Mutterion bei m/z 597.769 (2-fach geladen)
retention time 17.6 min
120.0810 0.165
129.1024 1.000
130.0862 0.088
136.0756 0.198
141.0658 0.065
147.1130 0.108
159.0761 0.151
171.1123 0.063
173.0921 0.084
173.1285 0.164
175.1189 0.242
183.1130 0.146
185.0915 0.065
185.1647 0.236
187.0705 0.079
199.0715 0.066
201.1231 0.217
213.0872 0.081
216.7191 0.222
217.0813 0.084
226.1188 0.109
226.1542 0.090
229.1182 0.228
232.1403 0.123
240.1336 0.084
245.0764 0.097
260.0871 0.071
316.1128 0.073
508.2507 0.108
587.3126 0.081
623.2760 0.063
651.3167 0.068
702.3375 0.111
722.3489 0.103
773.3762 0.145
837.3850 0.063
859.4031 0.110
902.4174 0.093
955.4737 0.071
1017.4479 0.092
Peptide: LDEADEM[Oxidation]LSR, 75%
Neutral mass: 1193.523 Da
Peak assignments: y1 at 175.1189, b2 at 229.1182, a2 at 201.1231, y7-CH4SO at 773.3762, y6-CH4SO at 702.3375, y8-CH4SO at 902.4174, y9-CH4SO at 1017.4479, y5-CH4SO at 587.3126, y5 at 651.3167, y7 at 837.3850

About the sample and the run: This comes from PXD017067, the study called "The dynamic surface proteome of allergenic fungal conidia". Conditions of this sample: organism: Alternaria alternata; material: resting conidia. Proteins were proteolysed with trypsin. MS/MS acquired on Q Exactive.